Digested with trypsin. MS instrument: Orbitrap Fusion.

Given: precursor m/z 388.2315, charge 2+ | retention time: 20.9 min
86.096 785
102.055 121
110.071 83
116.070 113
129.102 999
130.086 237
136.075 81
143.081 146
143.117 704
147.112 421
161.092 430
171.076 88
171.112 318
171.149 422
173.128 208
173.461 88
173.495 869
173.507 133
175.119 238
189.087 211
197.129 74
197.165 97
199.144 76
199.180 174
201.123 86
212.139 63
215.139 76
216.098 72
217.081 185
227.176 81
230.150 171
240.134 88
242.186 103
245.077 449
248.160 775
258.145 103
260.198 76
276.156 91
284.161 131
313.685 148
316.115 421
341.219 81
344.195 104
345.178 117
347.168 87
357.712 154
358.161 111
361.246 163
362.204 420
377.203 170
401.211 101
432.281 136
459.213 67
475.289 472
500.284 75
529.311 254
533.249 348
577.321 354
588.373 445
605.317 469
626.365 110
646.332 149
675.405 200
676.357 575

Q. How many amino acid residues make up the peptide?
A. Peptide length = 7 residues.

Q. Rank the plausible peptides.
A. VVSLTEK 85%; or another sequence or form 15%

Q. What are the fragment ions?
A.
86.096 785 L/I immonium
102.055 121 E immonium
110.071 83 ?
116.070 113 ?
129.102 999 y1-H2O
130.086 237 y1-NH3
136.075 81 ?
143.081 146 ?
143.117 704 ?
147.112 421 y1
161.092 430 ?
171.076 88 ?
171.112 318 ?
171.149 422 a2
173.128 208 ?
173.461 88 ?
173.495 869 ?
173.507 133 ?
175.119 238 ?
189.087 211 ?
197.129 74 ?
197.165 97 ?
199.144 76 b2
199.180 174 ?
201.123 86 ?
212.139 63 ?
215.139 76 ?
216.098 72 ?
217.081 185 ?
227.176 81 ?
230.150 171 ?
240.134 88 ?
242.186 103 ?
245.077 449 ?
248.160 775 ?
258.145 103 y2-H2O
260.198 76 ?
276.156 91 y2
284.161 131 ?
313.685 148 ?
316.115 421 ?
341.219 81 ?
344.195 104 ?
345.178 117 ?
347.168 87 ?
357.712 154 ?
358.161 111 ?
361.246 163 ?
362.204 420 ?
377.203 170 y3
401.211 101 ?
432.281 136 ?
459.213 67 ?
475.289 472 ?
500.284 75 ?
529.311 254 ?
533.249 348 ?
577.321 354 y5
588.373 445 ?
605.317 469 ?
626.365 110 ?
646.332 149 ?
675.405 200 ?
676.357 575 ?

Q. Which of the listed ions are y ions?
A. y1, y2, y3 and y5.

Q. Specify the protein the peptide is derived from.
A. Calsequestrin (A0A8D0QQC6), residues 34 to 40; the same sequence is also encoded elsewhere (other genes: 20).

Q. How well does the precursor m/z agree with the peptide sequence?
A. The error is -0.4 ppm, given a calculated m/z of 388.2316.